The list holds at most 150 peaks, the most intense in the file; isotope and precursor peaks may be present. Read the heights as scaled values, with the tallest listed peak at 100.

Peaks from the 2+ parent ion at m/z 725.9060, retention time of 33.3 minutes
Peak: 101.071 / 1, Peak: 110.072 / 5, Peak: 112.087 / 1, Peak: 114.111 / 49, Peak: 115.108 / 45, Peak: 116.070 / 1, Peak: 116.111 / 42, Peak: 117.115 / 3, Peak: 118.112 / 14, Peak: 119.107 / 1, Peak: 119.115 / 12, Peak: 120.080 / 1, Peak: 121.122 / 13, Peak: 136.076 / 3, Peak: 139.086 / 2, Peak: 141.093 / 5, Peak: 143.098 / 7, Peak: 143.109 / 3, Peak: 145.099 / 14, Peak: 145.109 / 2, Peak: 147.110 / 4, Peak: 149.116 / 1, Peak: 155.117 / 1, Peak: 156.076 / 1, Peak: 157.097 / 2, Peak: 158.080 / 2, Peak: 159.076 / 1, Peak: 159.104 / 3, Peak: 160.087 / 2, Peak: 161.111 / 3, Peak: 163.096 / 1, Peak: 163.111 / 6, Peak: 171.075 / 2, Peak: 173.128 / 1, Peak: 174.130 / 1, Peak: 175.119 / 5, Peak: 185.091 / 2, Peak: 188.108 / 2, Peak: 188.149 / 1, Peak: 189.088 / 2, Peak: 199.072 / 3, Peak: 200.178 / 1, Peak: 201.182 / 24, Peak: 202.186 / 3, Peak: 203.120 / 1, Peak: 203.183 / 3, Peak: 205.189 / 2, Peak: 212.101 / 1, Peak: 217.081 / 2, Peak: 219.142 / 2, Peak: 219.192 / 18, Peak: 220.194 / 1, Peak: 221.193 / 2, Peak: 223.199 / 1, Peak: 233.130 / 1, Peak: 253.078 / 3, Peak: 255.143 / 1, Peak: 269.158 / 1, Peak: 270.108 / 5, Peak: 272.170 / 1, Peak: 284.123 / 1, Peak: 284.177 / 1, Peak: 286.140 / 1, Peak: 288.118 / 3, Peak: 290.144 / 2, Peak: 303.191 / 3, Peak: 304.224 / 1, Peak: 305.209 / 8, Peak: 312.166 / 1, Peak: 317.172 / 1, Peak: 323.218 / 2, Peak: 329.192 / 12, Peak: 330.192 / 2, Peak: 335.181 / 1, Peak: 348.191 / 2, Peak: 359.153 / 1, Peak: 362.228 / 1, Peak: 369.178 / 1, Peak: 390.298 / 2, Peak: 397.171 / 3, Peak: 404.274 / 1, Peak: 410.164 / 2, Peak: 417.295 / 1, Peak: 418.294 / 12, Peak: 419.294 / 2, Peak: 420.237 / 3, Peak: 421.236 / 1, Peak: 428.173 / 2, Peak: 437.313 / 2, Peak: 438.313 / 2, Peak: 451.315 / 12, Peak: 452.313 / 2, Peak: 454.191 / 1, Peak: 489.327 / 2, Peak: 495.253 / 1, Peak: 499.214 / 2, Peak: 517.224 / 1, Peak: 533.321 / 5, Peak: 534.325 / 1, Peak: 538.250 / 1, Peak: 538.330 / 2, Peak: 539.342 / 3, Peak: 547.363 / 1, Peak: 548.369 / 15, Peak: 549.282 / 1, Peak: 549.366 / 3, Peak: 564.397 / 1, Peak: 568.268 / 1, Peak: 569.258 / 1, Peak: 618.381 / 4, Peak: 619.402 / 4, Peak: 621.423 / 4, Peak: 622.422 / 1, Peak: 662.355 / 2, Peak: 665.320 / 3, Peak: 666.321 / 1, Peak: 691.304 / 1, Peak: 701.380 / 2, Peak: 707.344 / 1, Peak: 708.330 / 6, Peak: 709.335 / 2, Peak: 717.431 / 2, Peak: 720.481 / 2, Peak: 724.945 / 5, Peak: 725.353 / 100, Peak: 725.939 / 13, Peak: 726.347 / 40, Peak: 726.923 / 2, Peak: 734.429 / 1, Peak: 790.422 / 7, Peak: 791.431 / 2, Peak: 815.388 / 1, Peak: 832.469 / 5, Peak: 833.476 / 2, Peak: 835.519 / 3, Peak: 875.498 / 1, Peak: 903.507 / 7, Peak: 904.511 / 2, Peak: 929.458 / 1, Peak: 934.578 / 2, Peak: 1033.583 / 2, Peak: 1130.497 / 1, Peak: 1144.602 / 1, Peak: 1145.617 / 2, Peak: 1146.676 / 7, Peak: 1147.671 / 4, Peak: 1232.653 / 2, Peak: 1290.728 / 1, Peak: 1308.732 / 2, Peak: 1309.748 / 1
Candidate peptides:
1) DTAASAVDVGLK(itraq8), 99%
Chemical formula: C55[13C]7H107N16[15N]O22
Precursor error: -0.5 ppm
Residues whose order the peaks leave open: D1-T2, S5-A6
Ions assigned: 114.11 (reporter) | 115.11 (reporter) | 116.11 (reporter) | 118.11 (reporter) | 121.12 (reporter) | 119.12 (reporter) | 451.32 (y1) | 305.21 (tag ion) | 1146.68 (y9-NH3) | 270.11 (b3-H2O) | 621.42 (y3) | 1147.67 (y9-NH3 iso1) | 199.07 (b2-H2O) | 288.12 (b3) | 835.52 (y5) | 117.12 (reporter) | 720.48 (y4) | 934.58 (y6) | 189.09 (a2) | 217.08 (b2) | 428.17 (b5-H2O) | 499.21 (b6-H2O) | 359.15 (b4) | 564.40 (y2) | 517.22 (b6) | 622.42 (y3 iso1) | 119.11 (reporter) | 547.36 (y2-NH3)

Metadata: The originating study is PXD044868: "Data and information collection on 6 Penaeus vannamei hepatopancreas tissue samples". The sample under study is from Penaeus vannamei. Experimental condition: material: hepatopancreas; treatment: white spot syndrome virus infection; time: 12 h post infection. Digestion: trypsin. Mass spectrometer: Q Exactive HF.